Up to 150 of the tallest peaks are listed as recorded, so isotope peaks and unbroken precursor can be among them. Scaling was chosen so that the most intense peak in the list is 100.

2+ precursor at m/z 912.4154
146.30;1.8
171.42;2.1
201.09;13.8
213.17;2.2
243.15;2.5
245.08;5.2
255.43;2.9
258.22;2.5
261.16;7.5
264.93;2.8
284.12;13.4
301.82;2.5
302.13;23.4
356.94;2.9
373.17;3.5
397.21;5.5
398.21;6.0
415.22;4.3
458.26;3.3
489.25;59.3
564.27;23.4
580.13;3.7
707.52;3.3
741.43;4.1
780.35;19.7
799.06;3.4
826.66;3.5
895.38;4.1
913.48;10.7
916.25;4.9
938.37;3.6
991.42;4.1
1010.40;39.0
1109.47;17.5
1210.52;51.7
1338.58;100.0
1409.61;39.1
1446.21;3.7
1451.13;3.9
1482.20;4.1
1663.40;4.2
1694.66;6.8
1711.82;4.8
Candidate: AETLAGATVDDTDGSSGTR
Confidence: 0.99
Modifications: none | Monoisotopic mass: 1822.8181 Da | Error: -1.0 ppm | Protein: FH1/FH2 domain-containing protein 1 (Fhod1, Q6P9Q4) | Position in protein: 467-485 | Species: Mus musculus
Peak labels: b2 = 201.09; b3-H2O = 284.12; b3 = 302.13; b4-H2O = 397.21; b4 = 415.22; y6 = 564.27; y8 = 780.35; y9 = 895.38; y10 = 1010.40; y11 = 1109.47; y12 = 1210.52; y14 = 1338.58; y15 = 1409.61

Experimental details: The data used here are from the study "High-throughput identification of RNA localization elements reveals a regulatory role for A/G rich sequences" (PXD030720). Sample origin: Mus musculus. Sample details: material: RNA pull-down eluate from differentiated neuronal cell lysate; extract: desthiobiotinylated RNA affinity purification. The protease used was trypsin. Spectra from Q Exactive HF. These are deconvoluted peaks, so an ion of higher charge, the precursor included, can appear at its 1+ m/z.